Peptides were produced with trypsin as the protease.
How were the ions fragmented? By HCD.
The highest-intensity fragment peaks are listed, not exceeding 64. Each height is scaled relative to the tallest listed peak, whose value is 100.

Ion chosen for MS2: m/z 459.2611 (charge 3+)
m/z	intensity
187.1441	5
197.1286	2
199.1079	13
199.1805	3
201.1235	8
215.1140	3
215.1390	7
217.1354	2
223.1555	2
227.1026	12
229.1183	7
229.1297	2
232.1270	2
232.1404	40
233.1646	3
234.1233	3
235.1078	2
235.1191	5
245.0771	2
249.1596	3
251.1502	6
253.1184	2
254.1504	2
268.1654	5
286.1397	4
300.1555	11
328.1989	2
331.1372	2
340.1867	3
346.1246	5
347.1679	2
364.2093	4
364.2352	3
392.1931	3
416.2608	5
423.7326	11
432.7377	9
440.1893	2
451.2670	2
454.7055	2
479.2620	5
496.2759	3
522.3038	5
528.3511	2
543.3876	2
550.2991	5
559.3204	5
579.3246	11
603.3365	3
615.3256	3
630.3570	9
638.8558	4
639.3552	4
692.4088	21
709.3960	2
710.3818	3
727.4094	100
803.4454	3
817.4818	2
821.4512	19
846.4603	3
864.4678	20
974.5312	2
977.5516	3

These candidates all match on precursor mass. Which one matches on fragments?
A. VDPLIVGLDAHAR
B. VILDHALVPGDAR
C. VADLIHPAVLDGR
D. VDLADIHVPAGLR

Answer C: VADLIHPAVLDGR. Compare the matched b and y ions: 1 for A, 3 for B, 12 for C and 3 for D.

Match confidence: 0.99
Assignments: DL-CO internal at 201.1235 | y2-NH3+ at 215.1140 | IH-CO internal at 223.1555 | DL internal at 229.1183 | y2+ at 232.1404 | HP internal at 235.1191 | IH internal at 251.1502 | PAV internal at 268.1654 | b3+ at 286.1397 | ADL internal at 300.1555 | y3+ at 347.1679 | y7++ at 364.2093 | LIH internal at 364.2352 | y8-H2O++ at 423.7326 | y8++ at 432.7377 | DLIH internal at 479.2620 | PAVLD internal at 496.2759 | y5+ at 559.3204 | y11++ at 603.3365 | y6+ at 630.3570 | y12++ at 638.8558 | y12++ M+1 at 639.3552 | y7-H2O+ at 709.3960 | y7-NH3+ at 710.3818 | y7+ at 727.4094 | y8-H2O+ at 846.4603 | y8+ at 864.4678 | y9+ at 977.5516